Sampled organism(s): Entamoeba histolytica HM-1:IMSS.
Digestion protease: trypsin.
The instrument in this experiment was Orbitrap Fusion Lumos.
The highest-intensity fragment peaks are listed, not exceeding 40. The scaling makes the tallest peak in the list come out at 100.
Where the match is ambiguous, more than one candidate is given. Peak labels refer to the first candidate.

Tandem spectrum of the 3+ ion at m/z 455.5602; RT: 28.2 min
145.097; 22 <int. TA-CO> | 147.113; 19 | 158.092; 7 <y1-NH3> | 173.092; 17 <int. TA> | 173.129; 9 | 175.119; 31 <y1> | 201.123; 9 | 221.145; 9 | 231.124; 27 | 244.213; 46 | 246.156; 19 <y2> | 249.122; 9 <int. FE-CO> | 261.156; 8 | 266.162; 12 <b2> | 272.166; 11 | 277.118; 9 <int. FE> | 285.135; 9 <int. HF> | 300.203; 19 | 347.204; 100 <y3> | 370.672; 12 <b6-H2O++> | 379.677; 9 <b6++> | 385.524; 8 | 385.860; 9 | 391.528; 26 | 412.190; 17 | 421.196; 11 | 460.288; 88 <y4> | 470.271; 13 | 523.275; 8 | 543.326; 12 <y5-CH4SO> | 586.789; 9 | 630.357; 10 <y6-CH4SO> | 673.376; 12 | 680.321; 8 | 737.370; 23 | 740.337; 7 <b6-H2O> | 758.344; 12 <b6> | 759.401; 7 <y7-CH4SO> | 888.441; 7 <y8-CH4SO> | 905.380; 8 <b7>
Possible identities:
1) KHFEESM[Oxidation]ITAR	very high
Modifications: oxidation on M7
Formula: C58H93N17O19S
Calculated mass: 1363.6554 Da
Error: +2.4 ppm
Intensity explained: 58%
Protein's organism: Entamoeba histolytica
Measured neutral mass: 1363.659 Da
Order taken from the database: K1-H2, F3-S6